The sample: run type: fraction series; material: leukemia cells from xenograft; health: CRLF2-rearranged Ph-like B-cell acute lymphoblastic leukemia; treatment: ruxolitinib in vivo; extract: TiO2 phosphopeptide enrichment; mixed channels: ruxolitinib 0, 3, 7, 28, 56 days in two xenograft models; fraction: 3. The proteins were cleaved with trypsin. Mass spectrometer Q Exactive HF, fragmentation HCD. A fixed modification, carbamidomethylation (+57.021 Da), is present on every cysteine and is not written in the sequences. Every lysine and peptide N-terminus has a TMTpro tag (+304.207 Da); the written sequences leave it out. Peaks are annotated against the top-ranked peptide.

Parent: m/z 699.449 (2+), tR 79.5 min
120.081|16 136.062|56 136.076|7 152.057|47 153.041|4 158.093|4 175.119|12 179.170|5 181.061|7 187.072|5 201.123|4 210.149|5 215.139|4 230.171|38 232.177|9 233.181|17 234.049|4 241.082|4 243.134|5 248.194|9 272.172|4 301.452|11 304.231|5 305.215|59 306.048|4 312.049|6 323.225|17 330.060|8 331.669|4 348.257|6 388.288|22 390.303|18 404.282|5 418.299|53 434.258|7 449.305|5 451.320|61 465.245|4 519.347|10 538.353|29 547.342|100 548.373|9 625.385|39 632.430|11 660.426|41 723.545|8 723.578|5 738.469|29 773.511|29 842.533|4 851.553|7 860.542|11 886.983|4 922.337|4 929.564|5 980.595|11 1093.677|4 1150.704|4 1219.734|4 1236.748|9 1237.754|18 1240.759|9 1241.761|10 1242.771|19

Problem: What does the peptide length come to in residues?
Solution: A total of 7 residues.

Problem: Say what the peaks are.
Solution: int. LS = 201.123 | int. EI-CO = 215.139 | int. EI = 243.134 | whole tag = 305.215 | a1 = 390.303 | b1 = 418.299 | y1 = 451.320 | a2 = 519.347 | y2 = 538.353 | b2 = 547.342 | y3 = 625.385 | a3 = 632.430 | b3 = 660.426 | y4 = 738.469 | b4 = 773.511 | b5-H2O = 842.533 | y5 = 851.553 | b5 = 860.542 | b6-H2O = 929.564 | y6 = 980.595

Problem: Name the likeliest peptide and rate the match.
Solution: LEILSSK (prob. 0.99)

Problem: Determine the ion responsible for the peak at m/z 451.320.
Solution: At m/z 451.320: y1, corresponding to the last residue (K), charge 1+.

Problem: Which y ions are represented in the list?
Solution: y1, y2, y3, y4, y5 and y6.